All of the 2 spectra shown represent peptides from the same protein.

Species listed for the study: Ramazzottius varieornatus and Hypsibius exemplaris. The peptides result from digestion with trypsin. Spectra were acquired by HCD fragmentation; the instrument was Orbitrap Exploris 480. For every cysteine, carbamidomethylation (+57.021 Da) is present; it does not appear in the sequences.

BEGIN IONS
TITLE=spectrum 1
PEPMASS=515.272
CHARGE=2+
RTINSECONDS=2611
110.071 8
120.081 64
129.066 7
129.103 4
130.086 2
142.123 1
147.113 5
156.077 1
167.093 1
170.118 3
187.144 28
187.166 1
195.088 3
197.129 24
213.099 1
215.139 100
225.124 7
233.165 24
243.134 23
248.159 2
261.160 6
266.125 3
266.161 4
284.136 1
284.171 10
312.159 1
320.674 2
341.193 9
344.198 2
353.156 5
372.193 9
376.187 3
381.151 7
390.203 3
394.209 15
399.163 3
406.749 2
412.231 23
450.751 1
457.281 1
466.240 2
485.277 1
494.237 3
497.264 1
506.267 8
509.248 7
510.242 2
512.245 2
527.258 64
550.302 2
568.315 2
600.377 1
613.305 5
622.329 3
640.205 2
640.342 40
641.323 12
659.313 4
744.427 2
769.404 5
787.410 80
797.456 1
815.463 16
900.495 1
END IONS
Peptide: EIFIDAGHK [near certain]
Assignments:
147.113: y1 +K
284.171: y2 +H
341.193: y3 +G
412.231: y4 +A
527.258: y5 +D
640.342: y6 +I
320.674: y6++
787.410: y7 +F
394.209: y7++
900.495: y8 +I
450.751: y8++
243.134: b2 +EI
390.203: b3 +F
129.103: y1-H2O
130.086: y1-NH3
266.161: y2-H2O
509.248: y5-H2O
622.329: y6-H2O
312.159: y6-NH3++
769.404: y7-H2O
225.124: b2-H2O
372.193: b3-H2O
485.277: b4-H2O
215.139: a2
506.267: prec-H2O++
129.066: int. AG
167.093: int. GH-CO
195.088: int. GH
233.165: int. IF-CO
261.160: int. IF
266.125: int. AGH
376.187: int. FID
381.151: int. DAGH
110.071: H immonium
120.081: F immonium

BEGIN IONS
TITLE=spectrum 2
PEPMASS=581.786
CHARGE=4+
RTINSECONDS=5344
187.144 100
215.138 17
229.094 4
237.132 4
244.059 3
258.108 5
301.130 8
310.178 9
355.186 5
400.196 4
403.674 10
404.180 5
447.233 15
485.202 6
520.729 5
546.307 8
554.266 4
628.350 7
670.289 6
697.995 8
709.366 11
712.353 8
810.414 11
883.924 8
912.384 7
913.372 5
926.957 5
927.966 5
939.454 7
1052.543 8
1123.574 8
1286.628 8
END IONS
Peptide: TLQESGDAVHYALETYVHYK [near certain]
Assignments:
310.178: y2 +YK
447.233: y3 +H
546.307: y4 +V
709.366: y5 +Y
355.186: y5++
237.132: y5+++
810.414: y6 +T
939.454: y7 +E
1052.543: y8 +L
1123.574: y9 +A
1286.628: y10 +Y
712.353: y11++ +H
926.957: y16++
215.138: b2 +TL
187.144: a2
258.108: int. QE
301.130: int. HY
400.196: int. VHY

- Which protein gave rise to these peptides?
  Catalase (RvY_15726-1, A0A1D1VXF6, Ramazzottius varieornatus).

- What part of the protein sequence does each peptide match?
  EIFIDAGHK (27-35), TLQESGDAVHYALETYVHYK (664-683).

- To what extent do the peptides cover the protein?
  29 of the 749 residues, or 4%.